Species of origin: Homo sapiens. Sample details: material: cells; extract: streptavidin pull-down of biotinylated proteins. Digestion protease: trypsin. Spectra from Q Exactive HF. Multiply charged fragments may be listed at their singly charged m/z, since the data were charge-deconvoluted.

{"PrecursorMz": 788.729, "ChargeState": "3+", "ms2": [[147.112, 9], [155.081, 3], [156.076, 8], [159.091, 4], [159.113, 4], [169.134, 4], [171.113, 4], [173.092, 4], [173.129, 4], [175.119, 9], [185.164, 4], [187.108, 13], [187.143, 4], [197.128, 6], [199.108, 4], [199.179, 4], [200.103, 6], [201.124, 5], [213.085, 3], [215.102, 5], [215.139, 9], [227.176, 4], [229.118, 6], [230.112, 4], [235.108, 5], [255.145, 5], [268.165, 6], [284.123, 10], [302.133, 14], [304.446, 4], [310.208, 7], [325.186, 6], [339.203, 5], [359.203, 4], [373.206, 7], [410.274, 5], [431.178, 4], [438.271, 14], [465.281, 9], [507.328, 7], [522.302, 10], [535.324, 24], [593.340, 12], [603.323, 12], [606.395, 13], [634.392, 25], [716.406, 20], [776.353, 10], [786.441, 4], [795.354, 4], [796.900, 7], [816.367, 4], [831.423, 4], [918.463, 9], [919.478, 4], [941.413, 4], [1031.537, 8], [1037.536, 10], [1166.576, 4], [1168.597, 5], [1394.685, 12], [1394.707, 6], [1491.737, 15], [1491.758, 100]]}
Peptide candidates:
1. VSDVEELTPPEHLSDLPPFSR (confidence 99%)
Modified residues: none | Theoretical neutral mass: 2363.1645 Da | Matched intensity: 40% | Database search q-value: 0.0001 | Protein match: Condensin-2 complex subunit G2 (NCAPG2, Q86XI2) | Residues: 1026-1046 | Organism: Homo sapiens | Measured neutral mass: 2363.165 Da | Stretches of unproven order: V1-S2, V4-L7, P10-E11, P17-S20
Fragment matches:
mz,ion
175.119,y1
603.323,y5
716.406,y6
831.423,y7
918.463,y8
1031.537,y9
1168.597,y10
1394.707,y12
1491.758,y13
796.900,y14^2+
187.108,b2
302.133,b3
284.123,b3-H2O
159.113,a2
431.178,SDVE internal